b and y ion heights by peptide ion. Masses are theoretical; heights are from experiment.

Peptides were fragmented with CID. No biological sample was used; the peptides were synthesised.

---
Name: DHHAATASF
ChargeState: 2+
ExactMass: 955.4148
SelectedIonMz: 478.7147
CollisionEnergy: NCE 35
peakList:
- [166.086, 210, "y1"]
- [253.093, 500, "b2"]
- [324.155, 50, "y3"]
- [352.672, 100, "y7 2+"]
- [390.152, 30, "b3"]
- [396.175, 999, "b8 2+"]
- [421.201, 40, "y8 2+"]
- [425.203, 110, "y4"]
- [461.189, 220, "b4"]
- [496.240, 20, "y5"]
- [532.226, 200, "b5"]
- [567.277, 20, "y6"]
- [633.274, 100, "b6"]
- [704.336, 380, "y7"]
- [791.343, 170, "b8"]

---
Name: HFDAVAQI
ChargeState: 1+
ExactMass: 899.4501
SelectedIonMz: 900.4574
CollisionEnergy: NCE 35
peakList:
- [285.135, 50, "b2"]
- [331.198, 20, "y3"]
- [400.162, 60, "b3"]
- [471.199, 210, "b4"]
- [501.303, 10, "y5"]
- [570.267, 669, "b5"]
- [616.330, 30, "y6"]
- [641.304, 629, "b6"]
- [763.398, 30, "y7"]
- [769.363, 999, "b7"]

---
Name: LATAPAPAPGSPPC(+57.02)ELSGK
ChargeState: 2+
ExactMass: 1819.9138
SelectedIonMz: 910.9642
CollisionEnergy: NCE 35
peakList:
- [291.166, 20, "y3"]
- [357.213, 30, "b4"]
- [404.250, 20, "y4"]
- [454.266, 20, "b5"]
- [525.303, 130, "b6"]
- [533.293, 10, "y5"]
- [564.771, 70, "y11 2+"]
- [648.816, 210, "y13 2+"]
- [693.393, 180, "b8"]
- [732.861, 889, "y15 2+"]
- [768.380, 310, "y16 2+"]
- [790.446, 30, "b9"]
- [818.904, 140, "y17 2+"]
- [847.467, 20, "b10"]
- [854.422, 20, "y18 2+"]
- [887.429, 460, "y8"]
- [934.499, 210, "b11"]
- [974.461, 40, "y9"]
- [1031.552, 30, "b12"]
- [1128.605, 949, "b13"]
- [1199.573, 30, "y12"]
- [1288.635, 10, "b14"]
- [1296.625, 999, "y13"]
- [1367.662, 50, "y14"]
- [1417.678, 30, "b15"]
- [1464.715, 539, "y15"]
- [1530.762, 50, "b16"]
- [1535.752, 20, "y16"]
- [1617.794, 30, "b17"]

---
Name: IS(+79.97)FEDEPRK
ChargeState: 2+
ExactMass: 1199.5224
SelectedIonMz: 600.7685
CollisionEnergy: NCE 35
peakList:
- [281.090, 60, "b2"]
- [400.267, 490, "y3"]
- [428.158, 110, "b3"]
- [460.727, 410, "y7 2+"]
- [527.716, 50, "b8 2+"]
- [529.309, 999, "y4"]
- [544.226, 140, "y8 2+"]
- [557.201, 140, "b4"]
- [644.336, 80, "y5"]
- [672.228, 390, "b5"]
- [773.379, 40, "y6"]
- [801.270, 60, "b6"]
- [920.447, 110, "y7"]
- [1054.424, 20, "b8"]

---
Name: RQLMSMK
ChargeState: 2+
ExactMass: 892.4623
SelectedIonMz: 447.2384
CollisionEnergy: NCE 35
peakList:
- [147.113, 210, "y1"]
- [278.153, 130, "y2"]
- [285.167, 30, "b2"]
- [308.665, 40, "b5 2+"]
- [365.185, 160, "y3"]
- [374.186, 20, "b6 2+"]
- [398.251, 110, "b3"]
- [496.226, 60, "y4"]
- [529.292, 310, "b4"]
- [609.310, 40, "y5"]
- [616.324, 539, "b5"]
- [737.368, 50, "y6"]
- [747.364, 999, "b6"]

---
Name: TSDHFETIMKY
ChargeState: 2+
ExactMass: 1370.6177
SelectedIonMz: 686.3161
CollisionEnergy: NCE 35
peakList:
- [310.176, 285, "y2"]
- [441.173, 285, "b4"]
- [534.763, 285, "y8 2+"]
- [588.241, 285, "b5"]
- [595.779, 428, "b10 2+"]
- [655.348, 428, "y5"]
- [931.459, 714, "y7"]
- [1062.456, 999, "b9"]

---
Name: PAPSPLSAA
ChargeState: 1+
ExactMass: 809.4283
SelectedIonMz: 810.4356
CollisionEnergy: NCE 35
peakList:
- [353.182, 40, "b4"]
- [458.261, 490, "y5"]
- [545.293, 50, "y6"]
- [563.319, 110, "b6"]
- [642.346, 999, "y7"]
- [650.351, 120, "b7"]
- [713.383, 70, "y8"]
- [721.388, 240, "b8"]

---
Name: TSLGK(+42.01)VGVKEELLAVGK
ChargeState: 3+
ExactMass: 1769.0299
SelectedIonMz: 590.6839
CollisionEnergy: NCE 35
peakList:
- [189.087, 60, "b2"]
- [204.134, 10, "y2"]
- [302.171, 10, "b3"]
- [303.203, 20, "y3"]
- [374.240, 40, "y4"]
- [487.324, 40, "y5"]
- [493.798, 60, "y9 2+"]
- [521.301, 20, "b10 2+"]
- [529.298, 30, "b5"]
- [543.332, 40, "y10 2+"]
- [571.843, 210, "y11 2+"]
- [585.822, 20, "b11 2+"]
- [600.408, 40, "y6"]
- [621.377, 110, "y12 2+"]
- [628.366, 30, "b6"]
- [642.364, 30, "b12 2+"]
- [685.388, 10, "b7"]
- [698.906, 10, "b13 2+"]
- [706.430, 60, "y13 2+"]
- [729.451, 30, "y7"]
- [734.940, 899, "y14 2+"]
- [784.456, 90, "b8"]
- [791.482, 999, "y15 2+"]
- [812.469, 10, "b16 2+"]
- [834.998, 140, "y16 2+"]
- [858.493, 20, "y8"]

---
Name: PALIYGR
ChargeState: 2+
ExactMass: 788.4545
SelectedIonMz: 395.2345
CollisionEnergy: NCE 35
peakList:
- [169.097, 420, "b2"]
- [175.119, 90, "y1"]
- [232.140, 70, "y2"]
- [254.648, 20, "y4 2+"]
- [282.181, 390, "b3"]
- [311.190, 20, "y5 2+"]
- [508.288, 579, "y4"]
- [558.329, 30, "b5"]
- [621.372, 999, "y5"]
- [692.409, 240, "y6"]

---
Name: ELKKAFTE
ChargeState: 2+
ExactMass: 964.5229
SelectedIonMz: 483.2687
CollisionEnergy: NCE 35
peakList:
- [148.060, 100, "y1"]
- [243.134, 30, "b2"]
- [249.108, 190, "y2"]
- [250.166, 20, "b4 2+"]
- [362.205, 70, "y6 2+"]
- [396.177, 40, "y3"]
- [409.742, 340, "b7 2+"]
- [418.747, 999, "y7 2+"]
- [467.214, 10, "y4"]
- [499.324, 10, "b4"]
- [570.361, 20, "b5"]
- [595.309, 150, "y5"]
- [717.429, 60, "b6"]
- [723.404, 170, "y6"]
- [818.477, 180, "b7"]

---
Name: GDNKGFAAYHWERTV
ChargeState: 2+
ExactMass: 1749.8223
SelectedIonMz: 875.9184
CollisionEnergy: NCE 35
peakList:
- [375.235, 60, "y3"]
- [462.714, 10, "b9 2+"]
- [472.215, 70, "b5"]
- [495.743, 30, "y7 2+"]
- [504.278, 60, "y4"]
- [531.262, 10, "y8 2+"]
- [566.780, 20, "y9 2+"]
- [619.283, 70, "b6"]
- [640.315, 20, "y10 2+"]
- [668.825, 90, "y11 2+"]
- [688.805, 20, "b12 2+"]
- [690.357, 320, "y5"]
- [732.873, 160, "y12 2+"]
- [761.358, 80, "b8"]
- [766.855, 140, "b13 2+"]
- [789.894, 999, "y13 2+"]
- [817.379, 120, "b14 2+"]
- [827.416, 390, "y6"]
- [847.408, 20, "y14 2+"]
- [924.421, 60, "b9"]
- [990.479, 220, "y7"]
- [1061.516, 380, "y8"]
- [1132.553, 240, "y9"]
- [1247.559, 50, "b11"]
- [1279.622, 100, "y10"]
- [1336.643, 280, "y11"]
- [1376.602, 60, "b12"]